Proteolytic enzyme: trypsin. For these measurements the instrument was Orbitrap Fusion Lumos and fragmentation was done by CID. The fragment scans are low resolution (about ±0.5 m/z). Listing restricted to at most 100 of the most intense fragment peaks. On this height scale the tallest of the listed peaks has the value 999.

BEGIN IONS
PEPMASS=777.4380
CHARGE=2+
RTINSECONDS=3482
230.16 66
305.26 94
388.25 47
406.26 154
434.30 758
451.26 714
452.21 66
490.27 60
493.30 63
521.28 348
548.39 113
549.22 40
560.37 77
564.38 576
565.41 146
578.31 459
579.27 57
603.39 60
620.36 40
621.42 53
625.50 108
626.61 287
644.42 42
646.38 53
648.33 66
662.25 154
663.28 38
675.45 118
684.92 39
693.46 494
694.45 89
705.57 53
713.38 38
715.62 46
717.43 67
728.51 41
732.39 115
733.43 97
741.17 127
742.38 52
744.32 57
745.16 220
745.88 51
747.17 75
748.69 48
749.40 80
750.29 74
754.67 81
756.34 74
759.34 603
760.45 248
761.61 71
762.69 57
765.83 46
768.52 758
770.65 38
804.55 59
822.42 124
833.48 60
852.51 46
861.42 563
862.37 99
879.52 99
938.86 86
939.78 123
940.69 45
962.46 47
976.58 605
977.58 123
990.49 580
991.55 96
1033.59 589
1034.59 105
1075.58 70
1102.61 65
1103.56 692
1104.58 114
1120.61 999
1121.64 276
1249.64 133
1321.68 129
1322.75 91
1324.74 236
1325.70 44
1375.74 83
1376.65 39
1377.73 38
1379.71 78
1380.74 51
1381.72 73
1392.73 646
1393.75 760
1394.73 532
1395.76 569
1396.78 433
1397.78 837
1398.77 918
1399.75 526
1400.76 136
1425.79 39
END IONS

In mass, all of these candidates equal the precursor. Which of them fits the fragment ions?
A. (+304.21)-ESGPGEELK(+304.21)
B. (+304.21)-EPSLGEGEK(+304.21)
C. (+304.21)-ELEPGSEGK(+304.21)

A; (+304.21)-ESGPGEELK(+304.21).

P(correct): 0.99
Fragment matches:
406.26,a1
434.30,b1
451.26,y1
452.21,y1+i
493.30,a2
521.28,b2
560.37,b3-H2O
564.38,y2
565.41,y2+i
578.31,b3
579.27,b3+i
675.45,b4 or y3-H2O
693.46,y3
694.45,y3+i
732.39,b5
768.52,precursor-H2O²⁺
804.55,y4-H2O
822.42,y4
833.48,a6
861.42,b6
862.37,b6+i
879.52,y5
962.46,a7
976.58,y6
977.58,y6+i
990.49,b7
991.55,b7+i
1033.59,y7
1034.59,y7+i
1075.58,a8
1102.61,y8-H2O
1103.56,b8
1104.58,b8+i
1120.61,y8
1121.64,y8+i